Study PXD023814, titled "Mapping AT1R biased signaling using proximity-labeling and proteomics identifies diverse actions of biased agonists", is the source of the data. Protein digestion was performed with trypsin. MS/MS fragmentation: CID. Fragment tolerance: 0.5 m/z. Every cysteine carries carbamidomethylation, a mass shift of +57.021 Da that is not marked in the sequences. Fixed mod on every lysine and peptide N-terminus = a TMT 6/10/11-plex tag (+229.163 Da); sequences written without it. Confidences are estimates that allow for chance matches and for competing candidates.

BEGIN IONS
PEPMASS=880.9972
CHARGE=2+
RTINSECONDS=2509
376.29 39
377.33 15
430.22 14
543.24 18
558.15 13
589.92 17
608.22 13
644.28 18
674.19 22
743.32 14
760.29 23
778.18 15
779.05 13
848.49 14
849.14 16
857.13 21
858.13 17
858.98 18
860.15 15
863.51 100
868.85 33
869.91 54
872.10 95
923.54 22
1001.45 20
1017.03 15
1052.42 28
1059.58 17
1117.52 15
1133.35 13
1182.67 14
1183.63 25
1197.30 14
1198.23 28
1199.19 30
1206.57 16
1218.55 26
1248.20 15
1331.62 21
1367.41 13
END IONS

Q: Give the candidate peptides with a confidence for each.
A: SIITVEELTEIER
Posterior probability: 99%

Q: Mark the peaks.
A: 430.22 is b2, 543.24 is b3, 644.28 is b4, 743.32 is b5 or y6-NH3, 760.29 is y6, 872.10 is precursor-H2O^2+, 1001.45 is b7, 1117.52 is y9, 1218.55 is y10, 1331.62 is y11

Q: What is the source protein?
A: F-actin-uncapping protein LRRC16A (CARMIL1, Q5VZK9), residues 894 to 906.

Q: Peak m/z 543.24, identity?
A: m/z 543.24 corresponds to b3, i.e. the first 3 residues (SII), charge 1+.

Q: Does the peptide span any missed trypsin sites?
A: The peptide contains none.

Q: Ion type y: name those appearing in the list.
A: y6, y9, y10 and y11.